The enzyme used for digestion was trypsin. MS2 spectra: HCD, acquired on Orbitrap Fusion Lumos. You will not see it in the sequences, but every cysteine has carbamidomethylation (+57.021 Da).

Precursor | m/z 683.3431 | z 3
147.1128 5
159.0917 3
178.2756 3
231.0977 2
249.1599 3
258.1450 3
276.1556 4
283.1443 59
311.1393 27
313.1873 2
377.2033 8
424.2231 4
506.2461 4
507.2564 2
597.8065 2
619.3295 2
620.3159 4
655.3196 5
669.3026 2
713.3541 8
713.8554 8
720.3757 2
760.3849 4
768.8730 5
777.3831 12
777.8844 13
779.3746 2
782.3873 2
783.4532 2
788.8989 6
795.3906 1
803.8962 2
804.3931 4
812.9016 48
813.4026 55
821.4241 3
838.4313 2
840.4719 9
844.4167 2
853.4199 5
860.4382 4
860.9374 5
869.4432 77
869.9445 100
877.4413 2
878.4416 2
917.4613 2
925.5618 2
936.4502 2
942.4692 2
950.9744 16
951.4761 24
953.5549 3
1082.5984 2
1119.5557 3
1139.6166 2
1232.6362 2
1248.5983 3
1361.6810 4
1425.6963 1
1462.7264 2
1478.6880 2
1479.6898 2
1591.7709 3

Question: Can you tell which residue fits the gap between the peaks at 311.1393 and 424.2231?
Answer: The gap amounts to 113.0838; the matching residue is leucine or isoleucine (L/I) at residue mass 113.0841.

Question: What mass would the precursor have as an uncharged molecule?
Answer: 2047.007 Da, which is the difference m/z − 1.00728 multiplied by 3.

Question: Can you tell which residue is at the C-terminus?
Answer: Lysine, i.e. K.

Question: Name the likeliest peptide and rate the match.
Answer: FYIAQWFRDTTLETEK (prob. 0.99)

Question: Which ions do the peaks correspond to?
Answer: y14++ 13C at 869.9445, y14++ at 869.4432, a2+ at 283.1443, y13++ 13C at 813.4026, y13++ at 812.9016, b2+ at 311.1393, y15++ 13C at 951.4761, y15++ at 950.9744, y12++ 13C at 777.8844, y12++ at 777.3831, y3+ at 377.2033, y11++ 13C at 713.8554, y11++ at 713.3541, y14-NH3++ at 860.9374, y1+ at 147.1128, y12-NH3++ at 768.8730, y4+ at 506.2461, y14-H2O++ at 860.4382, b3+ at 424.2231, y7-NH3+ at 804.3931, y2+ at 276.1556, y10++ at 620.3159, imm W at 159.0917, y2-H2O+ at 258.1450, y7+ at 821.4241, y5+ at 619.3295, y13-H2O++ at 803.8962, y6+ at 720.3757, int. IAQ at 313.1873, y8+ at 936.4502, int. ET at 231.0977, y11+ at 1425.6963

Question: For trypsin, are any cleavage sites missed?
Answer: The number of missed sites is 1: after R8.

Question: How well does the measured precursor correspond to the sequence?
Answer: Calculation gives m/z 683.3423, hence an error of +1.2 ppm.

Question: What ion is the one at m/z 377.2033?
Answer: That peak, m/z 377.2033, is y3+: the last 3 residues (TEK), charge 1+.